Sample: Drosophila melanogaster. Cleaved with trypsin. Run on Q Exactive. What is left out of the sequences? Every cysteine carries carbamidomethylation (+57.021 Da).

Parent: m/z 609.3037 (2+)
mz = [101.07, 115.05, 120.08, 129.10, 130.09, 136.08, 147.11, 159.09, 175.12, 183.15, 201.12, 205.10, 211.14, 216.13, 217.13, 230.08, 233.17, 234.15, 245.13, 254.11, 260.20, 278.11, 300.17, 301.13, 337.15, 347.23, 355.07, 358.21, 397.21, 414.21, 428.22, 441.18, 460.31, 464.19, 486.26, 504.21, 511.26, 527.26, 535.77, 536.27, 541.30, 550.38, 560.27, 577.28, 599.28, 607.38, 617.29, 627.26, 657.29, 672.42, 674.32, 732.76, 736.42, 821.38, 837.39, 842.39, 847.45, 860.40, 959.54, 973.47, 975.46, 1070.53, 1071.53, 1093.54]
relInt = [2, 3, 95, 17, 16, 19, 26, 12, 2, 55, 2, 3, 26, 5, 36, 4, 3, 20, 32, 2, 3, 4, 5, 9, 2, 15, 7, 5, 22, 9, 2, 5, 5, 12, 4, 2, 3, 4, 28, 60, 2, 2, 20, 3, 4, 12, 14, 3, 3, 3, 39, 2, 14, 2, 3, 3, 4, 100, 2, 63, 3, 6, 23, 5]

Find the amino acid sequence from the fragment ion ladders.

Precursor m/z 609.3037, charge 2+, neutral mass 1216.593 Da.

Starting from water plus a proton (19.018), the y series reads from the C-terminus:
y1 147.11: +128.09 = K
y2 234.15: +87.04 = S
y3 397.21: +163.06 = Y
y4 560.27: +163.06 = Y
y5 674.32: +114.05 = N
y6 860.40: +186.08 = W
y7 973.47: +113.07 = L/I
y8 1070.53: +97.06 = P
Step from the last y ion to MH+: 147.07 = F

b series, N-terminal residue first, counted from a proton (1.007):
b2 245.13: +244.12 = a gap that may be F + P, or L/I + M (this step gives no order)
b3 358.21: +113.08 = L/I

The peptide matched here is FPLWNYYSK; its mass is calculated as 1216.592 Da. The steps do not tell L from I, so the letters chosen there are not shown by the ladders.

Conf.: high
Assigned peaks:
imm F: 120.08
y1-H2O: 129.10
y1-NH3: 130.09
imm Y: 136.08
y1: 147.11
imm W: 159.09
int PL-CO: 183.15
int PL: 211.14
y2-H2O: 216.13
a2: 217.13
y2: 234.15
b2: 245.13
int NY: 278.11
int LW: 300.17
int WN: 301.13
b3: 358.21
y3: 397.21
int LWN: 414.21
int NYY: 441.18
int WNY: 464.19
int PLWN: 511.26
y8-NH3 2+: 527.26
y8 2+: 535.77
y4: 560.27
int LWNY: 577.28
int WNYY: 627.26
y5-NH3: 657.29
y5: 674.32
y6-H2O: 842.39
y6: 860.40
y7: 973.47
y8: 1070.53